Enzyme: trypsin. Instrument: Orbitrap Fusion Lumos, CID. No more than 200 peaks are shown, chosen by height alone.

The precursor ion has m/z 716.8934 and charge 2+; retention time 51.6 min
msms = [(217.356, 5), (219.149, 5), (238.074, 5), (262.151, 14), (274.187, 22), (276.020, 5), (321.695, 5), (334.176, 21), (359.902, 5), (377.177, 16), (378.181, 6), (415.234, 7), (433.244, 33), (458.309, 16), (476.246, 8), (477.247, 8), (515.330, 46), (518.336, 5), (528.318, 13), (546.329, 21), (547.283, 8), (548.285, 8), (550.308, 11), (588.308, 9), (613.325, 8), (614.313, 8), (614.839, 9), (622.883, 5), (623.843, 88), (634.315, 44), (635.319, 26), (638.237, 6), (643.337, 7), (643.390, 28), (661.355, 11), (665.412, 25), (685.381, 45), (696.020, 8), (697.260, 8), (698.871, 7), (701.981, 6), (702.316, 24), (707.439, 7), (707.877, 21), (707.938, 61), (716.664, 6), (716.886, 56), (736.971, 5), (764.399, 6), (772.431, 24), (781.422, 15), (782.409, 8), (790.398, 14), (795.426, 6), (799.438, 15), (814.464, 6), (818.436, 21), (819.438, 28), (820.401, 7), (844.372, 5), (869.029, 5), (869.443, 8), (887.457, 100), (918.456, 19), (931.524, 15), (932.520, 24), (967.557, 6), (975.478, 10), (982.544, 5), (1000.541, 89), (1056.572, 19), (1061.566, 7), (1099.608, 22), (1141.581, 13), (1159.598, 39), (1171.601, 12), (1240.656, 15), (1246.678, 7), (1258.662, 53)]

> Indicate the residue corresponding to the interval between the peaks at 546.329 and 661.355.
They sit 115.026 apart, and that matches aspartate (D) (residue mass 115.027).

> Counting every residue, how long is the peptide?
Residues: 12.

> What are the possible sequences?
SVFVLDEQGK(+56.03)VR, fairly high, 90%

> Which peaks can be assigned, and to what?
y2 274.19; b3 334.18; b4-H2O 415.23; b4 433.24; y3 458.31; y4 515.33; a5 518.34; b5-H2O 528.32; b5 546.33; y9++ 550.31; y10-H2O++ 614.84; y10++ 623.84; y5 643.39; b6 661.36; y6 772.43; b7 790.40; y7-H2O 869.44; y7 887.46; b8 918.46; b9 975.48; y8 1000.54; y9 1099.61; b10-H2O 1141.58; b10 1159.60; b11-H2O 1240.66; y10 1246.68; b11 1258.66